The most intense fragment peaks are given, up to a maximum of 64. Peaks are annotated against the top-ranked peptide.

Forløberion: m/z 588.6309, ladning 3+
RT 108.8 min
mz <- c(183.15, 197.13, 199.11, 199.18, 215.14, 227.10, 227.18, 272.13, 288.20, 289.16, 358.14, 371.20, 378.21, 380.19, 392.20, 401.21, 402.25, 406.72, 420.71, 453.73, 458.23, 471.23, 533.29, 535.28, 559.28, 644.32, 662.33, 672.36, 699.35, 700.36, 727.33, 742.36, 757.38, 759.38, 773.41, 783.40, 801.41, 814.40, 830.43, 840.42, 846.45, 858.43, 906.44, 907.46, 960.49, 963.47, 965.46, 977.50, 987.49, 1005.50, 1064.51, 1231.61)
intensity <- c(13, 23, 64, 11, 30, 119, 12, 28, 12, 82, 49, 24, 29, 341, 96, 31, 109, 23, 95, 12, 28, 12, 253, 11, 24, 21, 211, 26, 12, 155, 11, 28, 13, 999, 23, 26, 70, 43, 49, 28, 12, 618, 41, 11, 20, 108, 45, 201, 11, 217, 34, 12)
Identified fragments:
  197.13 int LT-H2O
  199.11 int PE-CO
  215.14 int LT
  227.10 int PE
  272.13 b_2
  289.16 y_3
  358.14 int PEM
  380.19 y_7++
  392.20 b_7-H2O++
  401.21 b_7++
  402.25 y_4
  420.71 b_8-H2O++
  453.73 y_8++
  458.23 b_4
  471.23 int PEML
  533.29 y_5
  644.32 y_6-H2O
  662.33 y_6
  672.36 a_6
  700.36 b_6
  742.36 y_7-NH3
  759.38 y_7
  773.41 a_7
  783.40 b_7-H2O
  801.41 b_7
  830.43 a_8
  840.42 b_8-H2O
  858.43 b_8
  963.47 y_9
  977.50 a_9
  987.49 b_9-H2O
  1005.50 b_9
  1064.51 y_10
Top hit: RDVSELTGFPEMLGGR, 99%
Modifications: none
Elemental formula: C75H122N22O25S
Theoretical neutral mass: 1762.8672 Da
Mass error: +2.1 ppm
Explained intensity: 92%
Order taken from the database: R1-D2, V3-S4, E5-L6, G14-R16

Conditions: Taxonomy: Homo sapiens. Sample details: run type: fraction series; material: cell lysate tryptic digest; method: 2D SCX-RP UHPLC-MS/MS, long gradients; fraction: SCX 50 mM salt step. MS/MS fragmentation: HCD.